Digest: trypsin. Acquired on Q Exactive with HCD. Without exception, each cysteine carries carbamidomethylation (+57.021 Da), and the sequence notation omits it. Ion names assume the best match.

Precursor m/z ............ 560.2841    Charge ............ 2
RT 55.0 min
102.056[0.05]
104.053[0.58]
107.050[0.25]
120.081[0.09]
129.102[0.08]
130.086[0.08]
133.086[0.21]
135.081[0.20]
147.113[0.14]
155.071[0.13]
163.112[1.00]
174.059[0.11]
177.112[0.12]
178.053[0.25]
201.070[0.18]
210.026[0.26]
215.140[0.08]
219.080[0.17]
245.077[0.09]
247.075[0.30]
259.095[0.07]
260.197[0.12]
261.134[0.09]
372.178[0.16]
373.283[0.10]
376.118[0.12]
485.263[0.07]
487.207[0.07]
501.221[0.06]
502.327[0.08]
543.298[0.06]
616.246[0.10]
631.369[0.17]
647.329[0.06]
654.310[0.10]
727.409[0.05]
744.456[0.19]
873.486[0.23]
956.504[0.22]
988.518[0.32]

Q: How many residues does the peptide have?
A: Number of residues: 9.

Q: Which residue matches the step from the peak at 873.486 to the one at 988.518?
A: Difference 115.032, in line with aspartate (D) (residue mass 115.027).

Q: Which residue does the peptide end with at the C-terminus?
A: K = lysine.

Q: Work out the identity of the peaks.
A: 147.113 y1 +K, 260.197 y2 +L, 373.283 y3 +L, 502.327 y4 +E, 631.369 y5 +E, 744.456 y6 +L, 873.486 y7 +E, 988.518 y8 +D, 247.075 b2 +MD, 376.118 b3 +E, 129.102 y1-H2O, 130.086 y1-NH3, 219.080 a2, 372.178 int ELE, 485.263 int LEEL, 487.207 int DELE, 501.221 int ELEE, 102.056 imm(E), 104.053 imm(M)

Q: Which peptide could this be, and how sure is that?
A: MDELEELLK
ID confidence: 0.99

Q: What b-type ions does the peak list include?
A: b2 and b3.